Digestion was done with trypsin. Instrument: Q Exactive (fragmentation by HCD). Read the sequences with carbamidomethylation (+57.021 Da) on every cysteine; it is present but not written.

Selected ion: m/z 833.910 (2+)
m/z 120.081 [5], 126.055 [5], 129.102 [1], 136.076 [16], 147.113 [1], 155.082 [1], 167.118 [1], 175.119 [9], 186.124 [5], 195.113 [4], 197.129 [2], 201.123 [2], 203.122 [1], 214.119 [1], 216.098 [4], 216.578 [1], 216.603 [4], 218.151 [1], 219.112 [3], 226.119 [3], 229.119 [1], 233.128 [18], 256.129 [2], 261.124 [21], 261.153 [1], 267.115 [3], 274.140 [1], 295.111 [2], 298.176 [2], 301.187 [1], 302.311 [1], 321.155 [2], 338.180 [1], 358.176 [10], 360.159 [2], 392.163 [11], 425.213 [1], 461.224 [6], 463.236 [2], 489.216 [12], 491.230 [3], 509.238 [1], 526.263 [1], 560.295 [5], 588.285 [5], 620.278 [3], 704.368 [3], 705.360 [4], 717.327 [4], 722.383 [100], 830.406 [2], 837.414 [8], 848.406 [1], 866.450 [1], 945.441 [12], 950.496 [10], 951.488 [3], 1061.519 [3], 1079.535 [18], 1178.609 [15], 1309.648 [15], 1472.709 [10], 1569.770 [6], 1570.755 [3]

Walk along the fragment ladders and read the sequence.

The precursor sits at m/z 833.910 with charge 2+, so the neutral mass is 1665.805 Da.

Stepping through the y ions from the C-terminus, beginning from water plus a proton (19.018):
y1 175.119: +156.101 = R
y2 338.180: +163.061 = Y
y3 425.213: +87.033 = S
y4 526.263: +101.050 = T
y6 722.383: +196.120 = tentatively P + V, order unknown
y7 837.414: +115.031 = D
y8 950.496: +113.082 = L/I
y9 1079.535: +129.039 = E
y10 1178.609: +99.074 = V
y11 1309.648: +131.039 = M
y12 1472.709: +163.061 = Y
y13 1569.770: +97.061 = P
The whole peptide (MH+) lies 97.04 above the last y ion, matching P

b fragments, read from the N-terminus, starting with one proton (1.007):
b2 195.113: +194.106 = possibly P + P
b3 358.176: +163.063 = Y
b4 489.216: +131.040 = M
b5 588.285: +99.069 = V
b6 717.327: +129.042 = E
b7 830.406: +113.079 = L/I
b8 945.441: +115.035 = D

So far the sequence reads PPYMVELD[gap 196.120]TSYR, with masses in place of the unread parts. L is written for L/I.

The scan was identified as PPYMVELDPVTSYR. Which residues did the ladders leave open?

PV accounts for the 196.120 gap (calc. 196.121).
Total: 1665.807 Da calculated, 1665.805 Da from the precursor.

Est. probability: 99%
Fragment ions: 136.076 (imm Y), 167.118 (a(2)), 175.119 (y(1)), 195.113 (b(2)), 197.129 (internal PV), 201.123 (internal VT), 229.119 (internal VE), 233.128 (internal PY-CO), 261.124 (internal PY), 267.115 (internal YM-CO), 295.111 (internal YM), 298.176 (internal PVT), 321.155 (y(2)-NH3), 338.180 (y(2)), 358.176 (b(3)), 360.159 (internal MVE), 392.163 (internal PYM), 425.213 (y(3)), 461.224 (a(4)), 489.216 (b(4)), 491.230 (internal PYMV), 509.238 (y(4)-NH3), 526.263 (y(4)), 588.285 (b(5)), 620.278 (internal PYMVE), 704.368 (y(6)-H2O), 705.360 (y(6)-NH3), 717.327 (b(6)), 722.383 (y(6)), 830.406 (b(7)), 837.414 (y(7)), 945.441 (b(8)), 950.496 (y(8)), 1061.519 (y(9)-H2O), 1079.535 (y(9)), 1178.609 (y(10)), 1309.648 (y(11)), 1472.709 (y(12)), 1569.770 (y(13))